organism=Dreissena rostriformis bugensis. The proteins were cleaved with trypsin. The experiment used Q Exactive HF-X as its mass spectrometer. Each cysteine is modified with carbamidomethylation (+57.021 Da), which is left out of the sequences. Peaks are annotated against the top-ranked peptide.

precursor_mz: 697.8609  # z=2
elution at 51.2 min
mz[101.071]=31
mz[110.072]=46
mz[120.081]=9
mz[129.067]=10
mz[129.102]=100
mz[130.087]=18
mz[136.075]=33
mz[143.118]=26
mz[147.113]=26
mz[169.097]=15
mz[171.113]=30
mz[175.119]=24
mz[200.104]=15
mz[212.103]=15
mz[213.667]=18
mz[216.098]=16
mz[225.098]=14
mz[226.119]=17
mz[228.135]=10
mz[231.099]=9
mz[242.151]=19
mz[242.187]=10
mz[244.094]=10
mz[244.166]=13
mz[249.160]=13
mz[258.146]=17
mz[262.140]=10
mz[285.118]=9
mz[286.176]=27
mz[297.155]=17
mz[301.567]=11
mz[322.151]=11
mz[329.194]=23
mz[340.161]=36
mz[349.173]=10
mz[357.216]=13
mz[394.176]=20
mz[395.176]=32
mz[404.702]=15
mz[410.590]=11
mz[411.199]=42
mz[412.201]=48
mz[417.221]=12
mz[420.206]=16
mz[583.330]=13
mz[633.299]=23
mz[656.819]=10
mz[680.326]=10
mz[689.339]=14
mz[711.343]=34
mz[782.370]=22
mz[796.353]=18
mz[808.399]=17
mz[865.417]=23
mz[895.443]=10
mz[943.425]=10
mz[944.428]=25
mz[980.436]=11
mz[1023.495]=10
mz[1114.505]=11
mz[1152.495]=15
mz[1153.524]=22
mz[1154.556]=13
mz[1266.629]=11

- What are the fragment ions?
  {"immonium Q": 101.071, "y1-H2O": 129.102, "y1-NH3": 130.087, "immonium Y": 136.075, "y1": 147.113, "b2": 242.187, "y2": 262.140, "y3": 349.173, "y4": 420.206, "p-NH3++": 689.339, "y6": 711.343, "y7": 782.370, "y8": 895.443, "y10": 1153.524, "y11": 1266.629}

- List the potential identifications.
  * KLEEIAYQASDK | 99%

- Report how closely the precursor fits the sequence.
  The calculated value is m/z 697.8617, and the resulting error is -1.2 ppm.